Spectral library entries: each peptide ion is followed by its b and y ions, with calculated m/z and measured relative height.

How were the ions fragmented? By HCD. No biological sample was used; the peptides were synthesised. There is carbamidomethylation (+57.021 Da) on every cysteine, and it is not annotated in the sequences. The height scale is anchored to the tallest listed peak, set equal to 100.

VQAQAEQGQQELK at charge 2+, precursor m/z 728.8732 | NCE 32
(1357.671;1) "y12"
(1229.612;57) "y11"
(1197.549;1) "b11"
(1158.575;15) "y10"
(1068.507;1) "b10"
(1030.516;48) "y9"
(959.479;27) "y8"
(940.448;1) "b9"
(830.437;19) "y7"
(755.368;1) "b7"
(702.378;36) "y6"
(645.357;5) "y5"
(627.310;3) "b6"
(615.310;1) "y11(2+)"
(579.791;2) "y10(2+)"
(517.298;13) "y4"
(515.762;1) "y9(2+)"
(498.267;6) "b5"
(480.243;1) "y8(2+)"
(427.230;6) "b4"
(415.722;1) "y7(2+)"
(389.239;7) "y3"
(299.171;34) "b3"
(260.197;12) "y2"
(228.134;100) "b2"
(147.113;10) "y1"

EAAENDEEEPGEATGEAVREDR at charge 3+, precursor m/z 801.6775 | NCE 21
(1137.491;1) "y21(2+)"
(1114.957;1) "b21(2+)"
(1101.973;16) "y20(2+)"
(1066.454;22) "y19(2+)"
(1057.443;3) "b20(2+)"
(1017.364;5) "b9"
(1001.933;57) "y18(2+)"
(992.922;2) "b19(2+)"
(944.911;41) "y17(2+)"
(887.398;38) "y16(2+)"
(822.877;49) "y15(2+)"
(758.355;48) "y14(2+)"
(693.834;100) "y13(2+)"
(645.308;3) "y12(2+)"
(630.237;5) "b6"
(616.797;2) "y11(2+)"
(552.276;8) "y10(2+)"
(516.757;4) "y9(2+)"
(515.210;5) "b5"
(466.233;3) "y8(2+)"
(401.167;10) "b4"
(290.146;3) "y2"
(288.148;1) "y4(2+)"
(272.124;8) "b3"
(201.087;19) "b2"
(175.119;2) "y1"

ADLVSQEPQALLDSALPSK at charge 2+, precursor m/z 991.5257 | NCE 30
(1583.828;20) "y15"
(1496.796;6) "y14"
(1368.737;17) "y13"
(1239.694;100) "y12"
(1014.583;10) "y10"
(943.546;9) "y9"
(830.462;13) "y8"
(743.357;20) "b7"
(717.378;13) "y7"
(620.351;10) "y12(2+)"
(614.314;9) "b6"
(602.351;16) "y6"
(515.319;7) "y5"
(486.256;6) "b5"
(444.282;9) "y4"
(399.224;22) "b4"
(331.198;74) "y3"
(300.155;74) "b3"
(234.145;8) "y2"
(187.071;6) "b2"
(147.113;9) "y1"